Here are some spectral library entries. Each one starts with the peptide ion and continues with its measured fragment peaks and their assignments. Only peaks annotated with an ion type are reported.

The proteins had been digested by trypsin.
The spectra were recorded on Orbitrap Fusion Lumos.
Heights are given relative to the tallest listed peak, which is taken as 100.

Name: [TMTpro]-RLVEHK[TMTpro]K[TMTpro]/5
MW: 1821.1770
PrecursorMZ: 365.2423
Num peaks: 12
110.07 52 imm H
231.16 7 b1²⁺
287.70 4 b2²⁺
305.21 57 whole tag
313.86 9 b5³⁺
337.24 12 b3²⁺
401.76 100 b4²⁺
442.32 22 y2²⁺
451.32 55 y1
470.29 18 b5²⁺
557.37 5 b2-NH3
802.51 5 b4
Certainty: 99%

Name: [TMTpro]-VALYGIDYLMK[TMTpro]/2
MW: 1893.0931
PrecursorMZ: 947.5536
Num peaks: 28
305.21 32 whole tag
376.29 30 a1
404.28 100 b1
449.20 7 YGID internal
451.32 65 y1
475.32 90 b2
560.41 13 a3
582.36 62 y2
588.40 86 b3
695.44 29 y3
723.47 15 a4
751.47 51 b4
808.49 46 b5
858.51 59 y4
893.58 9 a6
921.57 26 b6
938.54 9 parent-H2O²⁺
973.53 39 y5
1036.60 72 b7
1086.62 10 y6
1143.64 47 y7
1171.67 9 a8
1199.66 37 b8
1306.70 36 y8
1312.74 32 b9
1419.78 18 y9
1443.79 14 b10
1490.82 25 y10
Certainty: 99%